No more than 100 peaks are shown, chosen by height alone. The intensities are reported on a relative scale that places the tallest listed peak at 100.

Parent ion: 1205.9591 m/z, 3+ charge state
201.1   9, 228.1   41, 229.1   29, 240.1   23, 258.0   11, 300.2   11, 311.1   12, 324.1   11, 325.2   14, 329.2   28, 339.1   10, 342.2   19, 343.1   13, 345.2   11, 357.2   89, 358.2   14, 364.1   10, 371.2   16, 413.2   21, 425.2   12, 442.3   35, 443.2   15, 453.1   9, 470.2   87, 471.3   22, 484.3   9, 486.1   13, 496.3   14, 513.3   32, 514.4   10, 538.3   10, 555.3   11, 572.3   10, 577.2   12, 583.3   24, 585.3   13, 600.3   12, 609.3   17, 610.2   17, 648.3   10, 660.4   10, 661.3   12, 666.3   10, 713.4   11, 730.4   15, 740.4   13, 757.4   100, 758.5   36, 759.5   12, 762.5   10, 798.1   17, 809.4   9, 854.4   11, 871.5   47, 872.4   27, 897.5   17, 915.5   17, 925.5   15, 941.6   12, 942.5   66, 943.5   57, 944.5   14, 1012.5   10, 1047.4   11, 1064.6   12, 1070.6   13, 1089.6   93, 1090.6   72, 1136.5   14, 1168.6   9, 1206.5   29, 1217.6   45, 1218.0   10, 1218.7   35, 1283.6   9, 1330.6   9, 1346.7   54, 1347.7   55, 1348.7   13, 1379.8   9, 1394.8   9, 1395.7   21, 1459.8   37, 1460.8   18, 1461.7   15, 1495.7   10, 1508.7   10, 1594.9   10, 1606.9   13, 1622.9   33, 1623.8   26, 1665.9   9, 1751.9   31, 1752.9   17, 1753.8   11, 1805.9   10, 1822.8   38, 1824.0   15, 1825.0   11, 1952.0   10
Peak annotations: 757.4 y(7), 1089.6 y(10), 357.2 b(4), 470.2 b(5), 1090.6 y(10) isotope, 942.5 y(9), 1347.7 y(12) isotope, 1346.7 y(12), 871.5 y(8), 1217.6 y(11), 228.1 b(3), 1822.8 y(16), 1459.8 y(13), 758.5 y(7) isotope, 442.3 a(5), 1622.9 y(14), 513.3 y(5), 1751.9 y(15), 329.2 a(4), 872.4 y(8) isotope, 1623.8 y(14) isotope, 583.3 b(6), 471.3 b(5) isotope, 1460.8 y(13) isotope, 897.5 b(17)++ or b(9)-H2O, 1752.9 y(15) isotope, 915.5 b(9), 798.1 b(15)++, 609.3 y(11)++, 1824.0 y(16) isotope, 925.5 y(9)-NH3, 730.4 b(7), 358.2 b(4) isotope, 740.4 y(7)-NH3, 854.4 y(8)-NH3, 345.2 y(3), 555.3 a(6), 339.1 b(4)-H2O, 1805.9 y(16)-NH3, 648.3 b(12)++, 1594.9 b(15), 514.4 y(5) isotope, 660.4 y(6), 1218.0 y(22)++, 762.5 b(14)++, 1379.8 y(25)++, 1665.9 b(16), 1394.8 b(13)
Best candidate: GAVEIIFKGHENVEAAQAEYIEKFANPFPAAVR
Est. probability: 98%
Also possible: nothing close
PTMs: none; Molecular formula: C166H251N43O48; Monoisotopic mass: 3614.8522 Da; Precursor error: +0.9 ppm; Share of listed intensity explained: 66%; Backbone bonds with an ion: 26 of 32; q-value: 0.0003; From protein: Propionyl-CoA carboxylase beta chain, mitochondrial (PCCB, P05166); Neutral mass: 3614.855 Da

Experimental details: The sample material stems from Homo sapiens. Proximity labeling with split TurboID in HEK293A cells co-transfected with NTD-RRP1B and CTD-PP1g, labeled with biotin for 4 h, to identify proteins near the RRP1B–PP1γ complex. Biotinylated proteins were affinity-purified and either digested on-bead or separated by SDS-PAGE. Experimental condition: strain: HEK293A; material: cells; genotype: co-transfected NTD-RRP1B and CTD-PP1g split TurboID; treatment: biotin labeling; time: 4 h biotin labeling; extract: streptavidin affinity purification, on-bead digestion. Digestion enzyme: trypsin. How were the spectra acquired? On LTQ Orbitrap, using HCD. Fragment m/z values are accurate only to about 0.5.